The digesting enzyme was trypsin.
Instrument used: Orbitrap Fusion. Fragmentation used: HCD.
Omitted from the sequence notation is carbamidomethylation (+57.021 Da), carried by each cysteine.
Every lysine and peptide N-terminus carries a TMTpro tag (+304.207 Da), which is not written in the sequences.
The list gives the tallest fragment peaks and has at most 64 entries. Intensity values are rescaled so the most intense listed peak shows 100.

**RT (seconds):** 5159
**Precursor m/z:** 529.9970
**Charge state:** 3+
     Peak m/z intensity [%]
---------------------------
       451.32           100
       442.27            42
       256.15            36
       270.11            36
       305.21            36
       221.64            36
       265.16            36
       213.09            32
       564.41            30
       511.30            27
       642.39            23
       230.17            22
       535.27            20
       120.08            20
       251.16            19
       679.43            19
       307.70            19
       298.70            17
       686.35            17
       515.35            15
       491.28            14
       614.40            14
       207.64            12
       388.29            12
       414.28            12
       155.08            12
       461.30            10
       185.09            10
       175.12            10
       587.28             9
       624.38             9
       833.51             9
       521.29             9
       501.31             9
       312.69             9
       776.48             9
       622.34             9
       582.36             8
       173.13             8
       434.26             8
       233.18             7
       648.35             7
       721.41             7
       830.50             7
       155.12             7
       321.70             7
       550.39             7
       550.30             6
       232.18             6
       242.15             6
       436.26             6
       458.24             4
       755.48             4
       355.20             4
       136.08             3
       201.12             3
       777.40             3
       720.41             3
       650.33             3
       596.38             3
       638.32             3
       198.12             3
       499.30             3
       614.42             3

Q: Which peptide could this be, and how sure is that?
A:
#1 HSLIGPDIK (99%)

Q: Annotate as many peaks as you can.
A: y1 = 451.32; b1 = 442.27; b2-H2O^2+ = 256.15; GPD internal = 270.11; tag ion = 305.21; b1^2+ = 221.64; b2^2+ = 265.16; PD internal = 213.09; y2 = 564.41; b2-H2O = 511.30; b3 = 642.39; y3 = 679.43; a3 = 614.40; a1 = 414.28; GP internal = 155.08; PD-CO internal = 185.09; b3-H2O = 624.38; y5 = 833.51; a2 = 501.31; b3-H2O^2+ = 312.69; y4 = 776.48; SL-CO internal = 173.13; b3^2+ = 321.70; b4 = 755.48; SL internal = 201.12

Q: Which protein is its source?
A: Multiple PDZ domain protein (Mpdz, O55164), residues 1064 to 1072.

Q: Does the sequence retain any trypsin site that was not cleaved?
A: Zero.